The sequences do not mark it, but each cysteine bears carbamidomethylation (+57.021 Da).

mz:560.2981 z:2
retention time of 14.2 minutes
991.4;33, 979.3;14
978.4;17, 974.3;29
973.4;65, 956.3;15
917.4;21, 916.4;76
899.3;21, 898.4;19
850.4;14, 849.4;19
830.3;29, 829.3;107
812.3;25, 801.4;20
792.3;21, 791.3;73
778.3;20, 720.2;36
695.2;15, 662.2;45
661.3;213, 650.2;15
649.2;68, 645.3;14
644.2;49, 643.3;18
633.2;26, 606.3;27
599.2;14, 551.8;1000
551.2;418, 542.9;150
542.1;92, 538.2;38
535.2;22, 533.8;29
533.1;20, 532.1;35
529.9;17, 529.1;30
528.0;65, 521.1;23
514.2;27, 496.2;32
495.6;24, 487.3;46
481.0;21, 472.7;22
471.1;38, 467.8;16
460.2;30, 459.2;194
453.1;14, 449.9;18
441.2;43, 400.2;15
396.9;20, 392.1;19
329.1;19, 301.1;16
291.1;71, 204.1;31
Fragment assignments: y2 = 204.1, y3 = 291.1, y5 = 459.2, y6 = 606.3, b5 = 514.2, b6 = 661.3, b8 = 829.3, y5-H2O = 441.2, b6-NH3 = 644.2, b8-NH3 = 812.3, b9-NH3 = 899.3, a6 = 633.2, parent-H2O^2+ = 551.2, y5 13C = 460.2, b6-NH3 13C = 645.3, b6 13C = 662.2, b8 13C = 830.3
Proposed peptide: QGRTAFPASGK
Conf.: near certain
Modified residues: none; Formula: C48H78N16O15; Monoisotopic mass: 1118.5833 Da; Cleavages seen: 4 of 10; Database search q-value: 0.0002; Measured neutral mass: 1118.582 Da

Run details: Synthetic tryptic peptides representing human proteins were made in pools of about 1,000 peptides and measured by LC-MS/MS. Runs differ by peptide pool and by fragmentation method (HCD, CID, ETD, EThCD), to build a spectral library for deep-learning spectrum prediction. Experimental condition: run type: standard; material: synthetic tryptic peptide pool. Run on Orbitrap Fusion ETD, fragmented with CID. MS2 resolution: low (0.5 m/z tolerance). The peptides are synthetic standards.